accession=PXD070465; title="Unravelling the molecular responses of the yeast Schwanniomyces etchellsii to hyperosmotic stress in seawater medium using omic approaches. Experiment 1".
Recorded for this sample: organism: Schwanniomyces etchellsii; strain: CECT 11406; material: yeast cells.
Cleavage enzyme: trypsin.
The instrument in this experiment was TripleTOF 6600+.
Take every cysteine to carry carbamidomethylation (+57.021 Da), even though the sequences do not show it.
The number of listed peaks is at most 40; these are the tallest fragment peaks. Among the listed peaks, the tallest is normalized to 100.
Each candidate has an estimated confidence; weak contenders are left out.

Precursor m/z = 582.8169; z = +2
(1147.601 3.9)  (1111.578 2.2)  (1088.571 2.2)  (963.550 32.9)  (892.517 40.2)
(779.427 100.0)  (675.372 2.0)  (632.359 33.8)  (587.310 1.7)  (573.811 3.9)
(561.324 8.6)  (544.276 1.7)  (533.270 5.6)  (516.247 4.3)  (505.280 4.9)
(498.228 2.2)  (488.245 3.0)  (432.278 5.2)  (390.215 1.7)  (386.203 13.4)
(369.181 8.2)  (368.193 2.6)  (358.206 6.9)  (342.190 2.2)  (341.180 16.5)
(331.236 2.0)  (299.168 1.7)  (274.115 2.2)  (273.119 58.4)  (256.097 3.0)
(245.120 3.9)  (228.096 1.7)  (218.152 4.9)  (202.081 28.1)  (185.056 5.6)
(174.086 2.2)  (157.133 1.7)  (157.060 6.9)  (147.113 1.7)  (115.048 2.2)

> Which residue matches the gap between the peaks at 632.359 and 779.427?
Delta = 147.068; match: phenylalanine (F) (residue mass 147.068).

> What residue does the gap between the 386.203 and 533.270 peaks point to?
The two peaks differ by 147.067; this matches phenylalanine (F), residue mass 147.068.

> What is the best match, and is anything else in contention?
SNALFAETIAK (secure, 99%)

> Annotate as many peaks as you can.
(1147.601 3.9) [unassigned]  (1111.578 2.2) [unassigned]  (1088.571 2.2) [unassigned]  (963.550 32.9) [y9]  (892.517 40.2) [y8]
(779.427 100.0) [y7]  (675.372 2.0) [unassigned]  (632.359 33.8) [y6]  (587.310 1.7) [unassigned]  (573.811 3.9) [prec-H2O²⁺]
(561.324 8.6) [y5]  (544.276 1.7) [unassigned]  (533.270 5.6) [b5]  (516.247 4.3) [b5-NH3]  (505.280 4.9) [a5]
(498.228 2.2) [unassigned]  (488.245 3.0) [unassigned]  (432.278 5.2) [y4]  (390.215 1.7) [y7²⁺]  (386.203 13.4) [b4]
(369.181 8.2) [b4-NH3]  (368.193 2.6) [b4-H2O]  (358.206 6.9) [a4]  (342.190 2.2) [unassigned]  (341.180 16.5) [unassigned]
(331.236 2.0) [y3]  (299.168 1.7) [unassigned]  (274.115 2.2) [unassigned]  (273.119 58.4) [b3]  (256.097 3.0) [b3-NH3]
(245.120 3.9) [a3]  (228.096 1.7) [unassigned]  (218.152 4.9) [y2]  (202.081 28.1) [b2]  (185.056 5.6) [b2-NH3]
(174.086 2.2) [a2]  (157.133 1.7) [unassigned]  (157.060 6.9) [unassigned]  (147.113 1.7) [y1]  (115.048 2.2) [unassigned]

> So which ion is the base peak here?
It is y7 at m/z 779.427: the last 7 residues (FAETIAK), charge 1+.

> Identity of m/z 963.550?
The peak at m/z 963.550 comes from y9, that is, the last 9 residues (ALFAETIAK), charge 1+.

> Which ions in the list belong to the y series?
y1, y2, y3, y4, y5, y6, y7, y8 and y9.